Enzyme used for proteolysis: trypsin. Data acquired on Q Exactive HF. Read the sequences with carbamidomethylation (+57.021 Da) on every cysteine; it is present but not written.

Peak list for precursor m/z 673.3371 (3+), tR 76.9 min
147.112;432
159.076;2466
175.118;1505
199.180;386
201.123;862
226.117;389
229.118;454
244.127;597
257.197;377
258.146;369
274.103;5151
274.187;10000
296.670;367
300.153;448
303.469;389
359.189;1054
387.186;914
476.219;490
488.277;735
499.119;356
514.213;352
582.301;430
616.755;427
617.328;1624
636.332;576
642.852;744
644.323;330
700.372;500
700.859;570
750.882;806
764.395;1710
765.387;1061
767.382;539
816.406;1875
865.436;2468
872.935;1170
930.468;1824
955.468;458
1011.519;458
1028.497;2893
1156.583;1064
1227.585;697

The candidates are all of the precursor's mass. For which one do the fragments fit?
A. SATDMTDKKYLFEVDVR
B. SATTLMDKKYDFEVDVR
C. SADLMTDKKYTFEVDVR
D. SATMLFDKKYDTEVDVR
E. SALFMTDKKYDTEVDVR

C: SADLMTDKKYTFEVDVR. b and y ions that find a matching peak: 7 for A, 7 for B, 17 for C, 6 for D and 6 for E.

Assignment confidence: 99%
Interpreted peaks: y1 (175.118); y2 (274.187); y4 (488.277); y5 (617.328); y6 (764.395); y7 (865.436); y8 (1028.497); y9 (1156.583); y10(2+) (642.852); y11(2+) (700.372); y12(2+) (750.882); y13(2+) (816.406); y14(2+) (872.935); y14(3+) (582.301); y15(2+) (930.468); y16(3+) (644.323); b2 (159.076); b3 (274.103); b4 (387.186); a4 (359.189); DL-CO internal (201.123); DL internal (229.118); DK internal (244.127); KK internal (257.197); ADL internal (300.153); MTDK internal (476.219)